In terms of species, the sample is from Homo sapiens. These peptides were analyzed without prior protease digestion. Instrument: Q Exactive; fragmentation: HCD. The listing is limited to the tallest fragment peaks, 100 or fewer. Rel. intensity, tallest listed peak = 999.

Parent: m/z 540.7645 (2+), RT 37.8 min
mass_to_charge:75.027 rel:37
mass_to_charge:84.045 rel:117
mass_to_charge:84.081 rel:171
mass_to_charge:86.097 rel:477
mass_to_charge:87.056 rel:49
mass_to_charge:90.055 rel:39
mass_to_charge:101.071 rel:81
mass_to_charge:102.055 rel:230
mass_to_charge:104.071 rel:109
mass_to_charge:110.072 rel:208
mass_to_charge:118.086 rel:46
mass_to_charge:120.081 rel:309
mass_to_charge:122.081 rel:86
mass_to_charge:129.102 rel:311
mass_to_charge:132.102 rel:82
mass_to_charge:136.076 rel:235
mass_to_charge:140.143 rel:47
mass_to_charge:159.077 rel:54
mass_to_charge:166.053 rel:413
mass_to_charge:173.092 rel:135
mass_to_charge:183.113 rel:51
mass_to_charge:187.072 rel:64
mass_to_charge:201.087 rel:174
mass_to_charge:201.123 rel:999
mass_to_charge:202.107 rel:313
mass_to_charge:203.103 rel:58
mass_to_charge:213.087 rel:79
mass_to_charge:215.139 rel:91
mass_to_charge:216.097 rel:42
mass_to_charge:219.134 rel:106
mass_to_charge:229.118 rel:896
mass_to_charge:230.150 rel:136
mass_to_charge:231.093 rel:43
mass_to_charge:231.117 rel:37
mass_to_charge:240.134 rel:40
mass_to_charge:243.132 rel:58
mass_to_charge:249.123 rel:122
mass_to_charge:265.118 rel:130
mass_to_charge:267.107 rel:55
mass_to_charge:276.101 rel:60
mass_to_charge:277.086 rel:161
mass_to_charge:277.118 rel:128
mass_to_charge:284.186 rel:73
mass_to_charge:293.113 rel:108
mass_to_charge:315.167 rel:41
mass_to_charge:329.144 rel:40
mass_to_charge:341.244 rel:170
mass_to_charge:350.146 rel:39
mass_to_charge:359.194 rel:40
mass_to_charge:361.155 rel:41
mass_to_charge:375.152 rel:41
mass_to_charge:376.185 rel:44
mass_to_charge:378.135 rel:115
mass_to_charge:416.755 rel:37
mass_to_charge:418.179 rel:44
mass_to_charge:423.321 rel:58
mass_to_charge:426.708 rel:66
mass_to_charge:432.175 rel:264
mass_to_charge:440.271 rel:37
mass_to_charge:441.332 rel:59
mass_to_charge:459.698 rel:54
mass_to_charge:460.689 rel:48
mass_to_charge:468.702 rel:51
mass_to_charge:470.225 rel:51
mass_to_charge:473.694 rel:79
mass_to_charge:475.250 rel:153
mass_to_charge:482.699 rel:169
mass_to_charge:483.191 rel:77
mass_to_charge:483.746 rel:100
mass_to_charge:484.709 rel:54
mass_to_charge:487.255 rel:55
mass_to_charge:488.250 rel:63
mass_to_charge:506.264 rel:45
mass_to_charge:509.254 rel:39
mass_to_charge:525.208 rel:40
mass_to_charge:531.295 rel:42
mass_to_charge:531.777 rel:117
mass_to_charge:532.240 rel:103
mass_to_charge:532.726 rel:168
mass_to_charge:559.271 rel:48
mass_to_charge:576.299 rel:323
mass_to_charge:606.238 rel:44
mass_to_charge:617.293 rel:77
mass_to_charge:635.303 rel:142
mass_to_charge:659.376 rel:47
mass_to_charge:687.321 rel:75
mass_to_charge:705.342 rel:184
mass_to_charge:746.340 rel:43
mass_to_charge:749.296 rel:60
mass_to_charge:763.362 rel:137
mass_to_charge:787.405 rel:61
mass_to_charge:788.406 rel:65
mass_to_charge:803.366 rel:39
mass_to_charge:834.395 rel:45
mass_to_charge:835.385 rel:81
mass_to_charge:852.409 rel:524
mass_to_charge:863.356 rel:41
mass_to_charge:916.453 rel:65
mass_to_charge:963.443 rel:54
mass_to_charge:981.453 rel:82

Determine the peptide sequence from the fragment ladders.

Precursor neutral mass is 1079.514 Da (m/z 540.7645, charge state 2+).

y series from the C-terminal end, starting value H2O + H+ (19.018):
y1 90.055: +71.037 = A
y(n) 475.250: +385.195 = residues left unassigned
y(n) 576.299: +101.049 = T
y(n) 705.342: +129.043 = E
y(n) 852.409: +147.067 = F
y(n) 981.453: +129.044 = E
Subtracting the last y ion from MH+: 99.07 = V

Take a proton (1.007) as the start and read the b series from the N-terminus:
b2 229.118: +228.111 = a gap, perhaps D + L/I, or E + V, or M + P
b3 376.185: +147.067 = F

The steps fix VEFET<gap 385.195>A, where a mass stands for residues that they leave open.

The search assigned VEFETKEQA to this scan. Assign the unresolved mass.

385.195 = KEQ (calculated 385.196)
Its calculated mass is 1079.514 Da, and the precursor gives 1079.514.

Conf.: 0.99
Ion assignments: 84.045 [E-H2O immonium], 84.081 [K-NH3 immonium], 90.055 [y1], 101.071 [Q immonium], 102.055 [E immonium], 120.081 [F immonium], 201.087 [y2-NH3], 201.123 [a2], 229.118 [b2], 329.144 [y3-H2O], 359.194 [internal-ETK], 376.185 [b3], 426.708 [y7++], 475.250 [y4], 506.264 [internal-FETK], 559.271 [y5-NH3], 576.299 [y5], 705.342 [y6], 834.395 [y7-H2O], 835.385 [y7-NH3], 852.409 [y7], 963.443 [y8-H2O], 981.453 [y8]